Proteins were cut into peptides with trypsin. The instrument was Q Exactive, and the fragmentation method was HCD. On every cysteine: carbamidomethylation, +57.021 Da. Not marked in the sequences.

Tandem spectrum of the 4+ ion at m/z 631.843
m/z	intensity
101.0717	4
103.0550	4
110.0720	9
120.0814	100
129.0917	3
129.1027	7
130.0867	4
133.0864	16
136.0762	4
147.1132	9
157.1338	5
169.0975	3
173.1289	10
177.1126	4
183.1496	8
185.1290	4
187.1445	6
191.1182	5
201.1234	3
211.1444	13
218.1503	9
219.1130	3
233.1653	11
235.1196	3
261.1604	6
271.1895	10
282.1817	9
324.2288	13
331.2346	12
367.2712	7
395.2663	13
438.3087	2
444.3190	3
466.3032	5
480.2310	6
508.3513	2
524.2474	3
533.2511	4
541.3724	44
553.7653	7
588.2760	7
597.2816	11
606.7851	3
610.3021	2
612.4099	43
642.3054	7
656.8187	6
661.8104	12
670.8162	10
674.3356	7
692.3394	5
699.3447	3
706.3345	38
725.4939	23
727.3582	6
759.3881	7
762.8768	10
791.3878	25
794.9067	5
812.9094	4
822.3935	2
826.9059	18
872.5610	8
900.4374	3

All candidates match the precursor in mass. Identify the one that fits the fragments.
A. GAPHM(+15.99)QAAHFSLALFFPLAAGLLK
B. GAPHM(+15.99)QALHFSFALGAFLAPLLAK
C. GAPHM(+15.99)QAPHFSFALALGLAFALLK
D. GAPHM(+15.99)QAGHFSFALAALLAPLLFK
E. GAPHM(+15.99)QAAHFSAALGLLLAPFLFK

The answer is GAPHM(+15.99)QALHFSFALGAFLAPLLAK, option B. Count the b and y ions that match: 2 for A, 19 for B, 3 for C, 1 for D and 1 for E.

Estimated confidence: 99%
Assigned peaks: F immonium = 120.08 | y5 = 541.37 | y6 = 612.41 | b13^2+ = 706.33 | b15^2+ = 791.39 | y7 = 725.49 | b16^2+ = 826.91 | internal-PL = 211.14 | internal-LAPL = 395.27 | internal-PLL = 324.23 | b12-18^2+ = 661.81 | y3 = 331.23 | internal-FL-28 = 233.17 | b11^2+ = 597.28 | y5^2+ = 271.19 | b12^2+ = 670.82 | b14^2+ = 762.88 | H immonium = 110.07 | y2 = 218.15 | internal-LAP = 282.18 | y1 = 147.11 | internal-PL-28 = 183.15 | y8 = 872.56 | b10^2+ = 553.77 | b11-18^2+ = 588.28 | y1-18 = 129.10 | internal-FL = 261.16 | b9^2+ = 480.23 | internal-FA-28 = 191.12 | internal-AL-28 = 157.13 | a2 = 101.07 | internal-AL = 185.13 | y1-17 = 130.09 | y2-17 = 201.12 | internal-AP = 169.10 | internal-PH = 235.12 | internal-FA = 219.11 | y4 = 444.32 | b17^2+ = 900.44 | b8 = 822.39